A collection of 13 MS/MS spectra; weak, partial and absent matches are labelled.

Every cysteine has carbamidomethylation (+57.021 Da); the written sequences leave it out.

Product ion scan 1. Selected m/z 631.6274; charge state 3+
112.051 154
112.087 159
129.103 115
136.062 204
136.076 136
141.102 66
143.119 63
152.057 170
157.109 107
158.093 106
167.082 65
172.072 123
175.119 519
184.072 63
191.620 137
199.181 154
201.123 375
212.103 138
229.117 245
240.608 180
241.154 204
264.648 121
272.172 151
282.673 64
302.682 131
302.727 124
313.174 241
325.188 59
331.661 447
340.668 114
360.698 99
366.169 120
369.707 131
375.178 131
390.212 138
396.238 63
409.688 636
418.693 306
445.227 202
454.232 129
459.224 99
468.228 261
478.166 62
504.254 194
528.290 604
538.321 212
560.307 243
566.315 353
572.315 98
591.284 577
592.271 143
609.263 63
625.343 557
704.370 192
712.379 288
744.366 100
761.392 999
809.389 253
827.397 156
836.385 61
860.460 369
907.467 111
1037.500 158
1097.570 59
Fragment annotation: 112.09 -> immonium R-NH3, 157.11 -> b2^2, 158.09 -> y1-NH3, 175.12 -> y1, 191.62 -> b3-H3PO4^2, 240.61 -> b3^2, 241.15 -> b4-H3PO4^2, 331.66 -> b5-H2O^2, 340.67 -> b5^2, 375.18 -> b6-H3PO4^2, 390.21 -> y4, 418.69 -> b7-H3PO4^2, 468.23 -> b8-H3PO4^2, 504.25 -> y5, 591.28 -> y6, 704.37 -> y7, 744.37 -> y8-NH3, 761.39 -> y8, 836.39 -> b7-H3PO4, 860.46 -> y9
Peptide: RRS[+79.9663]VTS[+79.9663]SVVGLSNGSAR (prob. 45%); else RRS[+79.9663]VT[+79.9663]SSVVGLSNGSAR (prob. 45%); else RRS[+79.9663]VTSS[+79.9663]VVGLSNGSAR (prob. 10%)
The fragments leave the site open.
Source protein: Mannosyl-oligosaccharide glucosidase (NCU01768, Q7RU87)

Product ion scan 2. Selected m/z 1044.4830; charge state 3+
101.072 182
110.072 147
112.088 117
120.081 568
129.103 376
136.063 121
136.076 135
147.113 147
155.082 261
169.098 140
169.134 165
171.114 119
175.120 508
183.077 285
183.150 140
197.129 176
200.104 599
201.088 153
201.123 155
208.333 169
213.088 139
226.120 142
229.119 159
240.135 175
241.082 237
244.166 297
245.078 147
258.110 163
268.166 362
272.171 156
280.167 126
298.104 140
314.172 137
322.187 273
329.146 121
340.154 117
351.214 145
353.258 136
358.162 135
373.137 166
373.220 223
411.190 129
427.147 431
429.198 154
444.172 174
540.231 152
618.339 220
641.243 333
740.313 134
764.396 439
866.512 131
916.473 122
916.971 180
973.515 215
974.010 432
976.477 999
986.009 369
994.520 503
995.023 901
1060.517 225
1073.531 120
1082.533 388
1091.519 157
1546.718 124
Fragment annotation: 101.07 -> immonium Q, 112.09 -> immonium R-NH3, 120.08 -> immonium F, 175.12 -> y1, 183.08 -> b2-NH3, 200.10 -> b2, 226.12 -> y3^2, 314.17 -> LAE internal, 322.19 -> y2, 329.15 -> b3, 340.15 -> EDL-H2O internal, 351.21 -> PPR internal, 358.16 -> EDL internal, 373.14 -> QED internal, 427.15 -> b4-NH3, 429.20 -> EDLA internal, 444.17 -> b4, 540.23 -> b5-NH3, 740.31 -> b7-NH3, 764.40 -> y6, 976.48 -> y8, 1082.53 -> y19-H3PO4^2, 1091.52 -> y9, 1546.72 -> y13
Peptide: AQEDLAELPPRPTS[+79.9663]PINMDPDIAEEFR (prob. 80%); else AQEDLAELPPRPT[+79.9663]SPINMDPDIAEEFR (prob. 5%)
The fragments leave the site open.
Source protein: 5-Methylcytosine G/T mismatch-specific DNA glycosylase (NCU01984, Q7SE76)

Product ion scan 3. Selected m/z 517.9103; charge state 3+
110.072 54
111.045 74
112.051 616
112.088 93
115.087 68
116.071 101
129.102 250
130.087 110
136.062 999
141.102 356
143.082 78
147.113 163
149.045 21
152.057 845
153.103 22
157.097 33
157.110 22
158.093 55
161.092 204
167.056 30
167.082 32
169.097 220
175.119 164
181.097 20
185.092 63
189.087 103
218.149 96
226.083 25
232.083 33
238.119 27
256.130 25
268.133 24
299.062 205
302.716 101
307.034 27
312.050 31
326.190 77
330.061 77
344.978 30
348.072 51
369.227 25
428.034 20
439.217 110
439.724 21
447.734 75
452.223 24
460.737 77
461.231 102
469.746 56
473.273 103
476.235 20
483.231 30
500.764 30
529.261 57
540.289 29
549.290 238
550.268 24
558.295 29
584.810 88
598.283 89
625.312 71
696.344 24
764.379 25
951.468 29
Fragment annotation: 112.09 -> immonium R-NH3, 129.10 -> y1-H2O, 130.09 -> y1-NH3, 147.11 -> y1, 161.09 -> a2, 189.09 -> b2, 218.15 -> y2, 268.13 -> b3-H2O, 473.27 -> y5, 500.76 -> y11-H3PO4^2, 549.29 -> y12-H3PO4^2, 584.81 -> y13-H3PO4^2, 598.28 -> y12^2
Peptide: TSPAPSSGRAS[+79.9663]PSAAK (prob. 70%); else TSPAPS[+79.9663]SGRASPSAAK (prob. 15%); else TSPAPSS[+79.9663]GRASPSAAK (prob. 5%)
The fragments leave the site open.
Source protein: Elongation factor 1-alpha (NCU04790, V5IKU8)

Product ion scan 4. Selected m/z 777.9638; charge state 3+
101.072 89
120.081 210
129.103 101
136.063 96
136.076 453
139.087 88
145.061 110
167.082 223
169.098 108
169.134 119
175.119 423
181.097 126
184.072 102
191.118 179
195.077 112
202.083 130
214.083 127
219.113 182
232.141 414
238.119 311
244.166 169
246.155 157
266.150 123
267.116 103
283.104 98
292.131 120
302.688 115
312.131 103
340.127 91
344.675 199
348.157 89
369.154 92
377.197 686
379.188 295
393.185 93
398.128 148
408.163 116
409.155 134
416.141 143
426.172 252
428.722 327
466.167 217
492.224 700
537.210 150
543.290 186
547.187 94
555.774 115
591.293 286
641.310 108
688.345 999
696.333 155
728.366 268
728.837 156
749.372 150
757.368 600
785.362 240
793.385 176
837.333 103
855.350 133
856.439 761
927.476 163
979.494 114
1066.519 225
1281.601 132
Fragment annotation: 101.07 -> immonium Q, 136.08 -> immonium Y, 145.06 -> b2, 175.12 -> y1, 184.07 -> SN-H2O internal, 202.08 -> SN internal, 214.08 -> b3-H2O, 246.16 -> y2, 292.13 -> YQ internal, 344.68 -> y6^2, 377.20 -> y3, 379.19 -> y7-H3PO4^2, 409.16 -> NMY internal, 416.14 -> b5-NH3, 428.72 -> y8-H3PO4^2, 492.22 -> y4, 537.21 -> NMYQ internal, 547.19 -> b6-NH3, 591.29 -> y5, 688.35 -> y6, 757.37 -> y7-H3PO4, 855.35 -> y7, 856.44 -> y8-H3PO4, 927.48 -> y9-H3PO4
Peptide: GSSSNMYQGGGGS[+79.9663]GAVS[+79.9663]PVDMAR (prob. 85%)
Modified residues: phosphorylation on S13 and phosphorylation on S17 | Intensity explained: 54% | Source protein: SH3 domain-containing protein (NCU10905, A7UWG5)

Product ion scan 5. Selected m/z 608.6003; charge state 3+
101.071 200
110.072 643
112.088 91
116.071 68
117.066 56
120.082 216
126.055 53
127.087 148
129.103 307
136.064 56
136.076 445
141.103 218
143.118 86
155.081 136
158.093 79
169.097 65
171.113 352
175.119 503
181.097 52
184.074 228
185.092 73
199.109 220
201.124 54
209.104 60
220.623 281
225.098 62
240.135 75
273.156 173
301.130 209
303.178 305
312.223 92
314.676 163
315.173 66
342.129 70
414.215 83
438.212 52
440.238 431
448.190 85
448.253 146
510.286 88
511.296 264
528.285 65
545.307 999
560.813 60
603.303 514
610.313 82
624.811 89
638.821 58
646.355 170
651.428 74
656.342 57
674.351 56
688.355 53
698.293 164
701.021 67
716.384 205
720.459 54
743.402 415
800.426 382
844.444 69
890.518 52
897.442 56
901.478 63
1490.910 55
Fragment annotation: 101.07 -> immonium Q, 110.07 -> immonium H, 112.09 -> immonium R-NH3, 117.07 -> a2, 136.08 -> immonium Y, 158.09 -> y1-NH3, 175.12 -> y1, 220.62 -> y4^2, 303.18 -> y3, 414.22 -> y7-NH3^2, 440.24 -> y4, 448.19 -> b5-H2O, 603.30 -> y5, 698.29 -> b7-H3PO4, 716.38 -> y6, 844.44 -> y7
Peptide: SGPSHYS[+79.9663]PSQLYHAGR (prob. 60%); else SGPS[+79.9663]HYSPSQLYHAGR (prob. 15%); else S[+79.9663]GPSHYSPSQLYHAGR (prob. 5%)
The fragments leave the site open.
Source protein: C2H2-type domain-containing protein (NCU08159, Q7S4J1)

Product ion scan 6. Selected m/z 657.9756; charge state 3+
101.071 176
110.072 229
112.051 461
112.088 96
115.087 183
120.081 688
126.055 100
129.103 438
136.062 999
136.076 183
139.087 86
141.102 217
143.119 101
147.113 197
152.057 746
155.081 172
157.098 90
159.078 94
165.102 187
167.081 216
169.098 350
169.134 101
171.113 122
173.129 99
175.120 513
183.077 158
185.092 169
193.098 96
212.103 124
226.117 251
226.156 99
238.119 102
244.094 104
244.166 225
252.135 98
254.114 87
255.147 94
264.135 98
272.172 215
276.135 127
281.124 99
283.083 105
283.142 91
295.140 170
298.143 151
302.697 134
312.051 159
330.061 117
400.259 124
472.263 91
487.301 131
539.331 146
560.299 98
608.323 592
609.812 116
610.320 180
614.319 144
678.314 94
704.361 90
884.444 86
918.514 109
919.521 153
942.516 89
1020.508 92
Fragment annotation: 101.07 -> immonium Q, 112.09 -> immonium R-NH3, 136.08 -> immonium Y, 143.12 -> a2, 171.11 -> b2, 175.12 -> y1, 244.17 -> a3, 255.15 -> y2-NH3, 272.17 -> y2, 942.52 -> y9
Peptide: VATTQSTSSS[+79.9663]PPGAGKYPR (prob. 30%); else VATTQSTSS[+79.9663]SPPGAGKYPR (prob. 5%); else VATTQS[+79.9663]TSSSPPGAGKYPR (prob. 5%); else VATTQSTS[+79.9663]SSPPGAGKYPR (prob. 5%)
The fragments leave the site open.

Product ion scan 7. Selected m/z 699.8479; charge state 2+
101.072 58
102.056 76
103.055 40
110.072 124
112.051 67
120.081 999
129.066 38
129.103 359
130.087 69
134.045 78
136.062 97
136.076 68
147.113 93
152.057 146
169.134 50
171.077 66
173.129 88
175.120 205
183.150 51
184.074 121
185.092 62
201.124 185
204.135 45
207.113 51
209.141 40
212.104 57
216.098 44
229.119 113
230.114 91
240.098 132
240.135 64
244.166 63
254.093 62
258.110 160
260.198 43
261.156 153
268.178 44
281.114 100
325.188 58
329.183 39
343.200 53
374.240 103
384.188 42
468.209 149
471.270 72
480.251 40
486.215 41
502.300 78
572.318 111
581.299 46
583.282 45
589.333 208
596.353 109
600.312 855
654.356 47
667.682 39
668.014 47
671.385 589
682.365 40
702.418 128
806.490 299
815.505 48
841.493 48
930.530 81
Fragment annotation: 129.10 -> y1-H2O, 130.09 -> y1-NH3, 147.11 -> y1, 204.14 -> y2, 258.11 -> b3-H3PO4, 261.16 -> y3, 343.20 -> y8-NH3^2, 374.24 -> y4, 502.30 -> y6, 589.33 -> y7, 702.42 -> y8, 815.51 -> y9, 930.53 -> y10
Peptide: S[+79.9663]STIDLISGALGGK (prob. 45%); else SST[+79.9663]IDLISGALGGK (prob. 35%); else SS[+79.9663]TIDLISGALGGK (prob. 20%)
The fragments leave the site open.
Source protein: Allantoicase (alc-1, P18407)

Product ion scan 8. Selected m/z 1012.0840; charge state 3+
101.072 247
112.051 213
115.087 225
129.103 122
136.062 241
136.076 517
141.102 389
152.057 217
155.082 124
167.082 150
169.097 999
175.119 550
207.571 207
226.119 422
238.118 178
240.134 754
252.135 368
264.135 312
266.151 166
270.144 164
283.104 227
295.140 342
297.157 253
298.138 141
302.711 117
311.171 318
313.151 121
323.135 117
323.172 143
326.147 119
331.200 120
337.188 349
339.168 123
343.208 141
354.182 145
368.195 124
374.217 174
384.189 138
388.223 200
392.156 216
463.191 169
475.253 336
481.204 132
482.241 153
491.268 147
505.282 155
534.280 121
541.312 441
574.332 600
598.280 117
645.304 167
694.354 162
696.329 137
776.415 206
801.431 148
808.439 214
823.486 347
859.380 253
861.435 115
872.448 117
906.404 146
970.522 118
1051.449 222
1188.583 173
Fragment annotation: 101.07 -> immonium Q, 136.08 -> immonium Y, 175.12 -> y1, 574.33 -> y5, 598.28 -> y11^2, 645.30 -> b5, 801.43 -> y8-H3PO4, 1051.45 -> b8
Peptide: YPQQQYQDYPMTES[+79.9663]PQAGTS[+79.9663]PSSKR (prob. 65%); else YPQQQYQDYPMTES[+79.9663]PQAGT[+79.9663]SPSSKR (prob. 10%); else YPQQQYQDY[+79.9663]PMTESPQAGTS[+79.9663]PSSKR (prob. 5%); else YPQQQYQDYPMT[+79.9663]ESPQAGTS[+79.9663]PSSKR (prob. 5%)
The fragments leave the site open.
Source protein: U4/U6 snRNA-associated-splicing factor PRP24 (NCU09048, Q7S1V1)

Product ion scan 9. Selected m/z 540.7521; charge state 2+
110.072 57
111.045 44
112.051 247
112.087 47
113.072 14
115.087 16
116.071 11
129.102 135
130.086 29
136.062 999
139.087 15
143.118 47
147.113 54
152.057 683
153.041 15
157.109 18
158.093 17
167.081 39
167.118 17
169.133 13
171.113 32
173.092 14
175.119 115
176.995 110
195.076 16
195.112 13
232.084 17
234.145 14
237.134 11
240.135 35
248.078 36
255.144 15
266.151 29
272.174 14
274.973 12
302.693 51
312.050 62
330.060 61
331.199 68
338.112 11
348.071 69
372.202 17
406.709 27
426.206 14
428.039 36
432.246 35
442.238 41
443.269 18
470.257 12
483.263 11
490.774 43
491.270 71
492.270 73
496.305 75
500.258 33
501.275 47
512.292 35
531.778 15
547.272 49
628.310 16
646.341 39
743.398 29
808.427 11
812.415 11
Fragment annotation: 129.10 -> y1-H2O, 130.09 -> y1-NH3, 143.12 -> a2, 147.11 -> y1, 171.11 -> b2, 234.15 -> y2, 240.14 -> b3-H3PO4, 331.20 -> y3, 338.11 -> b3, 372.20 -> y7^2, 406.71 -> y8-H3PO4^2, 432.25 -> y4, 547.27 -> y5, 646.34 -> y6, 743.40 -> y7, 812.42 -> y8-H3PO4
Peptide: VAS[+79.9663]PVDTPSK (prob. 90%)
Modified residues: phosphorylation on S3 | Intensity explained: 15% | Source protein: Polarized growth protein Boi2 (NCU06648, Q7S7I3)

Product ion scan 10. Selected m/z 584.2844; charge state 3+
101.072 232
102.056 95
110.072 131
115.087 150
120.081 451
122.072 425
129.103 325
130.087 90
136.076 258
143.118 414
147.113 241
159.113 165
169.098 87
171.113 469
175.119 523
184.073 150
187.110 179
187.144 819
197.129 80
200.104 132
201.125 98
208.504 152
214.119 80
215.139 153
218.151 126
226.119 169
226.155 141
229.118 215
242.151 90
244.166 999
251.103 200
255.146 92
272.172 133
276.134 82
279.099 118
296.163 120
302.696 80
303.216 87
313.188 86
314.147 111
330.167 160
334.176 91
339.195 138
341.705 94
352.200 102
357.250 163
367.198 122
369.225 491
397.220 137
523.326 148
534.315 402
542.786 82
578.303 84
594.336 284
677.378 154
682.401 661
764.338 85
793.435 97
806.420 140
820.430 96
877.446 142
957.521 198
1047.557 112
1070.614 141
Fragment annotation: 101.07 -> immonium Q, 102.06 -> immonium E, 136.08 -> immonium Y, 175.12 -> y1, 187.14 -> a2, 197.13 -> b2-H2O, 215.14 -> b2, 242.15 -> GLA internal, 255.15 -> y2-NH3, 272.17 -> y2, 330.17 -> b3, 334.18 -> YLG internal, 352.20 -> y3-NH3, 369.23 -> y3, 594.34 -> y5, 677.38 -> y6-H3PO4, 806.42 -> y7-H3PO4, 877.45 -> y8-H3PO4, 1047.56 -> y10-H3PO4
Peptide: TLDYLGLAET[+79.9663]PQPPR (prob. 99%)
Modified residues: phosphorylation on T10 | Intensity explained: 32% | Source protein: RNA binding protein Jsn1 (NCU06199, Q7SBC4)

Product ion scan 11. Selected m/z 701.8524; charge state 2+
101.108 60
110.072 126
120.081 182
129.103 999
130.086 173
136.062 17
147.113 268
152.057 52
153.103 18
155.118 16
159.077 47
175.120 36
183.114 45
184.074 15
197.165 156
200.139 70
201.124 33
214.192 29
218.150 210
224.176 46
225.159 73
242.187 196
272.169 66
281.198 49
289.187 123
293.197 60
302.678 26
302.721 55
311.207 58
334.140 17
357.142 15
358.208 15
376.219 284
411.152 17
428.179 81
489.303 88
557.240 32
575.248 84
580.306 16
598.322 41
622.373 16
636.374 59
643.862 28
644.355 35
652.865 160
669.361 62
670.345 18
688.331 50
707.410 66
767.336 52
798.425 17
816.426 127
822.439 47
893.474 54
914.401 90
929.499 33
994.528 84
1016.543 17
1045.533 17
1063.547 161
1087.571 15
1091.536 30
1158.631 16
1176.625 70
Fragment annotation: 101.11 -> a1, 120.08 -> immonium F, 129.10 -> y1-H2O, 130.09 -> y1-NH3, 147.11 -> y1, 159.08 -> SA internal, 200.14 -> y2-H2O, 201.12 -> y2-NH3, 214.19 -> a2, 218.15 -> y2, 224.18 -> b2-H2O, 225.16 -> b2-NH3, 242.19 -> b2, 289.19 -> y3, 311.21 -> b3-H3PO4, 334.14 -> DAF internal, 358.21 -> y4-H2O, 376.22 -> y4, 489.30 -> y5, 598.32 -> b6-H3PO4, 636.37 -> y6, 652.87 -> precursor-H3PO4^2, 669.36 -> b7-H3PO4, 707.41 -> y7, 767.34 -> b7, 816.43 -> b8-H3PO4, 822.44 -> y8, 893.47 -> y9, 914.40 -> b8, 994.53 -> y10, 1016.54 -> b10-H3PO4, 1063.55 -> y11-H3PO4, 1087.57 -> b11-H3PO4, 1176.63 -> y12-H3PO4
Peptide: KIS[+79.9663]TADAFISAAK (prob. 95%)
Modified residues: phosphorylation on S3 | Intensity explained: 77% | Source protein: nicotinate phosphoribosyltransferase (nic-6, Q7SI03)

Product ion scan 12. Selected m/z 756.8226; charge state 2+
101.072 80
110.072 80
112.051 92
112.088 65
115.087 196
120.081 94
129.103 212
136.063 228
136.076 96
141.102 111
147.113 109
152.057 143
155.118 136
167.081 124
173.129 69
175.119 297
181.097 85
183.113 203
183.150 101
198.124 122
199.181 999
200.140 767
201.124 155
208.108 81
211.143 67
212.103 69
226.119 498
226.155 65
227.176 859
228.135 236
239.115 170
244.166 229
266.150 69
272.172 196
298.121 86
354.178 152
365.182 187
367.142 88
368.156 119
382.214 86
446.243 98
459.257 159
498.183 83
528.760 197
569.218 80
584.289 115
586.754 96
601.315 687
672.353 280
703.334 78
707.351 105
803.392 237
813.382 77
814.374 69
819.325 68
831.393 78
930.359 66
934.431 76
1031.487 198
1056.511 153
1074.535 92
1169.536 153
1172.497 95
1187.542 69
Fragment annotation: 112.09 -> immonium R-NH3, 175.12 -> y1, 200.14 -> a2, 228.14 -> b2, 266.15 -> APP internal, 584.29 -> y5-NH3, 601.32 -> y5, 672.35 -> y6, 803.39 -> y7, 934.43 -> y8, 1031.49 -> y9, 1187.54 -> y11-H3PO4
Peptide: NISS[+79.9663]PMMAPPMTR (prob. 80%); else NIS[+79.9663]SPMMAPPMTR (prob. 20%)
The fragments leave the site open.
Source protein: Myosin class II heavy chain (NCU09104, Q7SFP6)

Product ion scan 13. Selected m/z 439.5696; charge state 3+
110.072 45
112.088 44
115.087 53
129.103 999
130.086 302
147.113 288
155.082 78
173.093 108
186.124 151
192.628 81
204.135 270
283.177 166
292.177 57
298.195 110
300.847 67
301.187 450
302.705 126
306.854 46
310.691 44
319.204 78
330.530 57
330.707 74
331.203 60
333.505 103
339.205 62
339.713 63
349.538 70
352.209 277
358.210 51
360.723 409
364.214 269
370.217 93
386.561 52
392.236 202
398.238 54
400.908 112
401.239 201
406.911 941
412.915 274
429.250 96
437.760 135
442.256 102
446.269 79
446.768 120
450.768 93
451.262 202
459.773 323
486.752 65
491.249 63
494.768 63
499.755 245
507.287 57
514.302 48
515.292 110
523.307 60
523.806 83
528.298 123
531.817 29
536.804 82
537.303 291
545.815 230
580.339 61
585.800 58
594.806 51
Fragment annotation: 112.09 -> immonium R-NH3, 129.10 -> y1-H2O, 130.09 -> y1-NH3, 147.11 -> y1, 186.12 -> y2-H2O, 192.63 -> b3^2, 204.14 -> y2, 283.18 -> y3-H2O, 301.19 -> y3, 310.69 -> b5-NH3^2, 319.20 -> b5^2, 360.72 -> b6-H3PO4^2, 406.91 -> precursor-H3PO4^3, 459.77 -> b8-H3PO4^2, 499.76 -> b8-H2O^2, 531.82 -> y10-H3PO4^2, 585.80 -> b10^2
Peptide: RARPRT[+79.9663]PTPGK (prob. 60%); else RARPRTPT[+79.9663]PGK (prob. 35%)
The fragments leave the site open.
Source protein: RRM domain-containing protein (NCU04164, V5IPH9)

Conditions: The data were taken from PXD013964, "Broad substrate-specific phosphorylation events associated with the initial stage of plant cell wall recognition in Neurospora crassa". The sample analysed here came from Neurospora crassa. Cleavage enzyme: trypsin. Instrument of acquisition: Q Exactive.